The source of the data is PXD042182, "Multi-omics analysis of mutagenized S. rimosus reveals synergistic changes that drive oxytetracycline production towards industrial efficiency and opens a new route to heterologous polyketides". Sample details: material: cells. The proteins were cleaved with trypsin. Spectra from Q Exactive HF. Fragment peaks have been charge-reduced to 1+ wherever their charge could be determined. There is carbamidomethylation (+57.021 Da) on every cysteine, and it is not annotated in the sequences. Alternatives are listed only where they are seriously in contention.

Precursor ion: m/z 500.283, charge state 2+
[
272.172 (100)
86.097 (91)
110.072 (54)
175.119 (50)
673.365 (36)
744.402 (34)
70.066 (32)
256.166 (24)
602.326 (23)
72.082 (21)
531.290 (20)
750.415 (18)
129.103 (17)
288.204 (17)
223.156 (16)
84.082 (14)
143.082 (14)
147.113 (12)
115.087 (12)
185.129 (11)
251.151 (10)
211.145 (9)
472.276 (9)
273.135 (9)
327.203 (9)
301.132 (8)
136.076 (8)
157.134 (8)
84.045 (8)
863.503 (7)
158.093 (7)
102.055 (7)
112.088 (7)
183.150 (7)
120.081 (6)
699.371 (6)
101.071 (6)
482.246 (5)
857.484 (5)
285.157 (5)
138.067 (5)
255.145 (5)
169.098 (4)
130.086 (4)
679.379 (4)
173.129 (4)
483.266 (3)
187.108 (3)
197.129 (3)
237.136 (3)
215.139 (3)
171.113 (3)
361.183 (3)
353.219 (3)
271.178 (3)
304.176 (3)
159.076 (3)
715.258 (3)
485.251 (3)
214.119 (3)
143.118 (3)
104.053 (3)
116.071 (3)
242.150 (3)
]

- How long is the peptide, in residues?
  11 amino acid residues.

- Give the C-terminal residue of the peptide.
  Arginine, symbol R.

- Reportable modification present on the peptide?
  No, nothing to report.

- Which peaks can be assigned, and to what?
  175.12: y1 +R, 361.18: y3 +AD, 531.29: y5 +GL, 602.33: y6 +A, 673.37: y7 +A, 744.40: y8 +A, 857.48: y9 +L, 143.08: b2 +AA, 256.17: b3 +L, 327.20: b4 +A, 158.09: y1-17, 115.09: a2, 214.12: int(AAA), 242.15: int(AGL), 86.10: imm L/I, 112.09: imm R-17

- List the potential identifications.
  AALAAAGLADR 0.99

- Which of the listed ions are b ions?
  b2, b3 and b4.

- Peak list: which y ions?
  y1, y3, y5, y6, y7, y8 and y9.

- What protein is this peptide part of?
  Carminomycin 4-O-methyltransferase (dnrK, A0ABY3ZBH5), residues 209 to 219.